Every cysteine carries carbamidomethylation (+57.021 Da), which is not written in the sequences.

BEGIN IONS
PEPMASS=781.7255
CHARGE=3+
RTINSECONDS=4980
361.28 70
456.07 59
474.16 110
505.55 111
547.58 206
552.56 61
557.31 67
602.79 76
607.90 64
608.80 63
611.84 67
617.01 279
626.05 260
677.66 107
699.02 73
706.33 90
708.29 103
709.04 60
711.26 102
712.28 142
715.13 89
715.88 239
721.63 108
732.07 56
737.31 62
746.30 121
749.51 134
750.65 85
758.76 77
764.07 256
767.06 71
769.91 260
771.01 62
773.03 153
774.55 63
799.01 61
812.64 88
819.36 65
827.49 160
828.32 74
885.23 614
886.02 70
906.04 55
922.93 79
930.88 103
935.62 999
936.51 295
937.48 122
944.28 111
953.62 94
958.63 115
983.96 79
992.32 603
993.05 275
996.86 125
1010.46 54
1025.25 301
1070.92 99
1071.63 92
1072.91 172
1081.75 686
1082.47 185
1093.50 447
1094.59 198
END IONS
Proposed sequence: N[Deamidated]SGTLTN[Deamidated]GVRTFPSVRQSSGLY
ID confidence: highly likely
Formula: C100H159N29O36 | Monoisotopic mass: 2342.1503 Da | Cleavages seen: 11 of 21 | Order not shown by the fragments: N1-S2, G3-T4, R10-T11, P13-G20
Interpreted peaks: 361.28: b4, 474.16: b5, 547.58: y10++, 552.56: b11++, 557.31: b6-H2O, 611.84: y11-H2O++, 617.01: b12-H2O++, 626.05: b12++, 721.63: b21+++, 749.51: y13++, 799.01: y14++, 827.49: y15++, 885.23: y16++, 935.62: y17++, 992.32: y18++, 1025.25: b20++, 1070.92: y20++, 1081.75: b21++, 1093.50: y10, 1094.59: y10 13C

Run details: Taxonomy: Homo sapiens. Sample conditions: method: Orbitrap Fusion Lumos, chymotrypsin digest, CID. Digest: chymotrypsin. The experiment used CID for fragmentation. The fragment scans are low resolution (about ±0.5 m/z).